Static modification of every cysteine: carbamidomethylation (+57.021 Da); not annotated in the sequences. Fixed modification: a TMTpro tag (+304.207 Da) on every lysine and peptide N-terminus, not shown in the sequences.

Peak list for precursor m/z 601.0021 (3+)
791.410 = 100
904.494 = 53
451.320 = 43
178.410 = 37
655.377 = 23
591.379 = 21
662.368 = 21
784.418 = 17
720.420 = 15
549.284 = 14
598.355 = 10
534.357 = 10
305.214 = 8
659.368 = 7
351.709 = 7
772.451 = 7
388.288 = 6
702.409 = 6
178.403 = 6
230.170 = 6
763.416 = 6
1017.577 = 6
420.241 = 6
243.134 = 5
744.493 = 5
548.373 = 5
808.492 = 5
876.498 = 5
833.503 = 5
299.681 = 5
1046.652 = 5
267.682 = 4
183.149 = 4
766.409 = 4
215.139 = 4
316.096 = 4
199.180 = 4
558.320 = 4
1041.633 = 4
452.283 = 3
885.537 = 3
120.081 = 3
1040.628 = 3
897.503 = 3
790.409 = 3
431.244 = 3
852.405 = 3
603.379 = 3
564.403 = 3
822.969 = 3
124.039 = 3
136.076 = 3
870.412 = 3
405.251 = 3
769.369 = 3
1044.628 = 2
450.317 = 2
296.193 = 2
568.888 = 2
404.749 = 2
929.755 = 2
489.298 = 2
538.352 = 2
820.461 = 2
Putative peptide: DELEIIEGM[Oxidation]K (prob. 0.99)
Theoretical neutral mass: 1799.9836 Da
Mass error: +0.5 ppm
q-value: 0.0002
Taxon: Homo sapiens
Termini: one end was not made by the enzyme
Labelled peaks: 451.320 [y1 +K], 598.355 [y2 +M[Oxidation]], 299.681 [y2++], 655.377 [y3 +G], 784.418 [y4 +E], 897.503 [y5 +I], 420.241 [b1 +D], 549.284 [b2 +E], 662.368 [b3 +L], 791.410 [b4 +E], 904.494 [b5 +I], 1017.577 [b6 +I], 534.357 [y2-CH4SO], 267.682 [y2-CH4SO++], 591.379 [y3-CH4SO], 720.420 [y4-CH4SO], 766.409 [y4-H2O], 833.503 [y5-CH4SO], 763.416 [a4], 876.498 [a5], 215.139 [internal EL-CO], 243.134 [internal EL], 305.214 [whole tag]

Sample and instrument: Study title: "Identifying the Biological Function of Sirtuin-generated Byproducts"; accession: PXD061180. Sample origin: Homo sapiens. The study asks whether O-acetyl-ADP-ribose, a byproduct of sirtuin deacetylation, and related metabolites bind proteins. HCT116 cell lysates were treated with water or each metabolite, heated over a temperature gradient, and the soluble proteome was quantified in one TMTpro multiplex using a proteome integral solubility (PISA) assay. The runs are basic reversed-phase fractions of that single multiplex. Experimental condition: strain: HCT116; material: cell lysate; extract: soluble fraction after 48-58 °C heat gradient; multiplexed treatments: water control, O-acetyl-ADP-ribose, ADP-ribose, nicotinamide, NAD, AMP (1 mM each). Digested with trypsin. For these measurements the instrument was Orbitrap Fusion Lumos and fragmentation was done by HCD.